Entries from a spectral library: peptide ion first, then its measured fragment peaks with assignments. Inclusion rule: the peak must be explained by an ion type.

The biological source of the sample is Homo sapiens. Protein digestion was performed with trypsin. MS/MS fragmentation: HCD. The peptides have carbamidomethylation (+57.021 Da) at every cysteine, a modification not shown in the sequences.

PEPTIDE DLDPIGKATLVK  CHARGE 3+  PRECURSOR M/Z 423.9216
129.103	20	y1-H2O
130.087	15	y1-NH3
147.113	23	y1
183.150	19	PI-CO internal
185.093	7	DP-CO internal
186.124	2	GK internal
201.124	100	a2
211.145	5	PI internal
213.087	9	DP internal
229.119	14	b2
246.182	5	y2
268.166	2	PIG internal
309.541	1	y9+++
326.174	2	LDP internal
344.148	1	b3
358.736	4	y7++
396.261	1	PIGK internal
415.278	6	y8++
454.797	2	y9-H2O++
460.315	2	y4
463.808	39	y9++
512.808	2	y10-NH3++
521.322	19	y10++
531.350	6	y5
716.470	31	y7
829.550	7	y8
Confidence: secure, 99%